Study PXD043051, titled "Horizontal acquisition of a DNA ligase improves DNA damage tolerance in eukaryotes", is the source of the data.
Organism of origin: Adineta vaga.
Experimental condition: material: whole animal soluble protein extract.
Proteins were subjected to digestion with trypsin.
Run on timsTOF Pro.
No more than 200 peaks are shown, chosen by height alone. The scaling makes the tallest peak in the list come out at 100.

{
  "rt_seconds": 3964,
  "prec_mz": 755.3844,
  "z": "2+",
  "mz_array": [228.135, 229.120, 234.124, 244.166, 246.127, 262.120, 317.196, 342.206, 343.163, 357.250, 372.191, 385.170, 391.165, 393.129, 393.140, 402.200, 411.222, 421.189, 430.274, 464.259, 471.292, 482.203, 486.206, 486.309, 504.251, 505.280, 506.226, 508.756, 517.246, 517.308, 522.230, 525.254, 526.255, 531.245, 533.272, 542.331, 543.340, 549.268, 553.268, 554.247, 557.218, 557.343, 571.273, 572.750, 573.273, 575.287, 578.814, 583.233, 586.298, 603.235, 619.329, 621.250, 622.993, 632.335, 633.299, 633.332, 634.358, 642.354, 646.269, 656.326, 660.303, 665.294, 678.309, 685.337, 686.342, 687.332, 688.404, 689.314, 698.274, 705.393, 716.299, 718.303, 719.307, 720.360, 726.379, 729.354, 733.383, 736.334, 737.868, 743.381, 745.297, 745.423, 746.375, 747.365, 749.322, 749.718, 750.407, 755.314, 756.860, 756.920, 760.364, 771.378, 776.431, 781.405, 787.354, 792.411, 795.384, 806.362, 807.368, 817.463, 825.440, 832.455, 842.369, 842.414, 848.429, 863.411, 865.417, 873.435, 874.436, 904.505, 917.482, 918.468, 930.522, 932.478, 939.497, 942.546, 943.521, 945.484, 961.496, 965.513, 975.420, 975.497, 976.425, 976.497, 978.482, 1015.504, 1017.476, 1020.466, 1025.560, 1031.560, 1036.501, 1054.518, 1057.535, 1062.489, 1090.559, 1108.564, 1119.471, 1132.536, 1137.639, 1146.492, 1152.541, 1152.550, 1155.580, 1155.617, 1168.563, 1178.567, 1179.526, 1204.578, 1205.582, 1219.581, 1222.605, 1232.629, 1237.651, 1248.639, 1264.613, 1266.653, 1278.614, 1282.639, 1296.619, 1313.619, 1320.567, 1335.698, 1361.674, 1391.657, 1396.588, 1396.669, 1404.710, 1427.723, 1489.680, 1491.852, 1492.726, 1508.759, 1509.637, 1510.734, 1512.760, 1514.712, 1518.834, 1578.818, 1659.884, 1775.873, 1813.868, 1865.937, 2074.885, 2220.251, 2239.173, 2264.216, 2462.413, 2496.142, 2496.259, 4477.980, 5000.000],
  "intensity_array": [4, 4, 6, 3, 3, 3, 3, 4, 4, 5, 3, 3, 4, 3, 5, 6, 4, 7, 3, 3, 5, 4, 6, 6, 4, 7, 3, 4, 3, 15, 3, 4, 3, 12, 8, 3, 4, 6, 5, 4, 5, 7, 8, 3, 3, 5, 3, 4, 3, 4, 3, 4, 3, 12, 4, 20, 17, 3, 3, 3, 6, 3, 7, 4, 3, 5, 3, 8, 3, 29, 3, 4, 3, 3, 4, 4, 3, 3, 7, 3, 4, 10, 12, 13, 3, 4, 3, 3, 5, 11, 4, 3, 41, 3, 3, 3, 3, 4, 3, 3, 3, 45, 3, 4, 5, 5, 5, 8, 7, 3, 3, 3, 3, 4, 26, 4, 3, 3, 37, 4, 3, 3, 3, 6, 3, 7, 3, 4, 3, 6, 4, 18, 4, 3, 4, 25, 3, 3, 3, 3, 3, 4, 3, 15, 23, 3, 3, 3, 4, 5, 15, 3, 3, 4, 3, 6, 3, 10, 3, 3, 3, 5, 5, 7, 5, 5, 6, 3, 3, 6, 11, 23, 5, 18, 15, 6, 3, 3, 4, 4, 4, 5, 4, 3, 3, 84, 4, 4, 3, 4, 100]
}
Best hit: LDLNDYAAYNLPK (99%)
PTMs: none
Calculated monoisotopic mass: 1508.7511 Da
Precursor mass error: +2.1 ppm
Intensity explained: 18%
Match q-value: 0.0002
Measured neutral mass: 1508.754 Da
Explained peaks: 244.166 y2, 357.250 y3, 471.292 y4, 634.358 y5, 705.393 y6, 776.431 y7, 939.497 y8, 1054.518 y9, 1168.563 y10, 1396.669 y12, 229.120 b2, 342.206 b3, 571.273 b5, 1036.501 y9-H2O, 1264.613 y11-NH3, 553.268 b5-H2O, 554.247 b5-NH3, 787.354 b7-H2O, 746.375 prec-H2O^2+, 343.163 DLN internal, 393.140 NDY internal, 506.226 LNDY internal